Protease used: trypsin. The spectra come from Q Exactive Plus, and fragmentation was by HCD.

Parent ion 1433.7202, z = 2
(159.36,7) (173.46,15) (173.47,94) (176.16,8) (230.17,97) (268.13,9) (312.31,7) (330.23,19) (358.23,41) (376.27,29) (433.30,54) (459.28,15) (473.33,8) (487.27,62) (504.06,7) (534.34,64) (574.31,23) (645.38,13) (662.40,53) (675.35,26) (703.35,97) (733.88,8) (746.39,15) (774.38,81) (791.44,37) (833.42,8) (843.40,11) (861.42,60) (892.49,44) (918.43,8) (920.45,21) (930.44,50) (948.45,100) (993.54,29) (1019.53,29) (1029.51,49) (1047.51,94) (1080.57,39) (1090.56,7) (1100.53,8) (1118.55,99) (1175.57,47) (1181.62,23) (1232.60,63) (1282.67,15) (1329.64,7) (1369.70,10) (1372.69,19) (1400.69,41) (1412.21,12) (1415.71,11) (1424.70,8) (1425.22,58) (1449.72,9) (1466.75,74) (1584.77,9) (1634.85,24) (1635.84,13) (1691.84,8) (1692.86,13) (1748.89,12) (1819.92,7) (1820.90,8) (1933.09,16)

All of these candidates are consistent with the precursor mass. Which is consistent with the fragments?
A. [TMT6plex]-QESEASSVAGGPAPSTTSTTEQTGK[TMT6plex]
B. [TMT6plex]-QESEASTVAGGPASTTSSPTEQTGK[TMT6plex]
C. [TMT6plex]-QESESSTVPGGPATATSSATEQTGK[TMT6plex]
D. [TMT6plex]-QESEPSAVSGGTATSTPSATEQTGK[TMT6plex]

Candidate A. b and y ions that find a matching peak: 30 for A, 12 for B, 12 for C and 11 for D.

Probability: 99%
Identified fragments:
y1 376.27
y2 433.30
y3 534.34
y4 662.40
y5 791.44
y6 892.49
y7 993.54
y8 1080.57
y9 1181.62
y10 1282.67
y11 1369.70
y12 1466.75
y12^2+ 733.88
y14 1634.85
y16 1748.89
y17 1819.92
b1 358.23
b2 487.27
b3 574.31
b4 703.35
b5 774.38
b6 861.42
b7 948.45
b8 1047.51
b9 1118.55
b10 1175.57
b11 1232.60
b12 1329.64
b13 1400.69
b15 1584.77
y4-NH3 645.38
y12-NH3 1449.72
b6-H2O 843.40
b7-H2O 930.44
b8-H2O 1029.51
b9-H2O 1100.53
a1 330.23
a2 459.28
a4 675.35
a5 746.39
a6 833.42
a7 920.45
a8 1019.53
a9 1090.56
a13 1372.69
prec-H2O^2+ 1424.70
prec-NH3^2+ 1425.22
intact tag 230.17